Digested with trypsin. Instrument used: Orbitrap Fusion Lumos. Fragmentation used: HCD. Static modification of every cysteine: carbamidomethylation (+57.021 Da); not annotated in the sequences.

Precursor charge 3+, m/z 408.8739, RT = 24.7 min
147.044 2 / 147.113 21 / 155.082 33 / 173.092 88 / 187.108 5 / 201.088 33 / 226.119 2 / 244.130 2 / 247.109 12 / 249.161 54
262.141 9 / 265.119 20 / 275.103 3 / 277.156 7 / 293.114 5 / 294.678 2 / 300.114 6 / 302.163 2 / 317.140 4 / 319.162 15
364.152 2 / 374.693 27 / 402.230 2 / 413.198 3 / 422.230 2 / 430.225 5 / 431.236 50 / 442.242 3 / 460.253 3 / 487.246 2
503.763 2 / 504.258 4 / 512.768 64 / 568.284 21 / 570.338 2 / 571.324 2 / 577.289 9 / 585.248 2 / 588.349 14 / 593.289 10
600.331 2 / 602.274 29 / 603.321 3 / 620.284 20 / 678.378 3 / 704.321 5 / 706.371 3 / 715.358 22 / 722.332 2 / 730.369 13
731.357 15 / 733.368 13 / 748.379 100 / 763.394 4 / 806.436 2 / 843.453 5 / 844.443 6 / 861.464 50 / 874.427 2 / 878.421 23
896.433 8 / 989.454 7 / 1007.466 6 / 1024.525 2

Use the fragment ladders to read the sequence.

Neutral mass 1223.600 Da (precursor m/z 408.8739, 3+).

y-ion series, C-terminus onward, starting at 19.018 (water plus a proton):
y1 147.113: +128.095 = K
y2 262.141: +115.028 = D
y3 319.162: +57.021 = G
y5 588.349: +269.187 = a gap consistent with L/I + R
y6 748.379: +160.030 = C(+57.02)
y7 861.464: +113.085 = L/I
y8 1024.525: +163.061 = Y
Interval from the last y ion to the full peptide (MH+): 200.08 = a gap consistent with A + E

The b ions, taken from the N-terminus, build up from a proton (1.007):
b2 201.088: +200.081 = a gap consistent with A + E
b3 364.152: +163.064 = Y

Combined: [200.081]YLC[269.187]GDK. These steps give only the mass of each gap. Mass does not tell L from I, so L stands for either.

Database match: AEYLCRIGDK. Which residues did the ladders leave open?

AE weighs 200.080, for the gap of 200.081.
RI weighs 269.185, for the gap of 269.187.
Whole peptide: calculated 1223.597 Da, measured 1223.600.

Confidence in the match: very strong, 99%
Peak identities:
* 147.113 = y1
* 173.092 = a2
* 201.088 = b2
* 244.130 = y2-H2O
* 249.161 = YL-CO internal
* 262.141 = y2
* 265.119 = EY-CO internal
* 275.103 = EY-H2O internal
* 277.156 = YL internal
* 293.114 = EY internal
* 294.678 = y5(2+)
* 317.140 = CR internal
* 319.162 = y3
* 364.152 = b3
* 374.693 = y6(2+)
* 422.230 = y7-H2O(2+)
* 430.225 = LCR internal
* 431.236 = y7(2+)
* 442.242 = RIGD internal
* 487.246 = CRIG internal
* 503.763 = y8-H2O(2+)
* 504.258 = y8-NH3(2+)
* 512.768 = y8(2+)
* 568.284 = y9-H2O(2+)
* 570.338 = y5-H2O
* 571.324 = y5-NH3
* 577.289 = y9(2+)
* 588.349 = y5
* 593.289 = YLCR internal
* 730.369 = y6-H2O
* 731.357 = y6-NH3
* 748.379 = y6
* 843.453 = y7-H2O
* 844.443 = y7-NH3
* 861.464 = y7
* 1024.525 = y8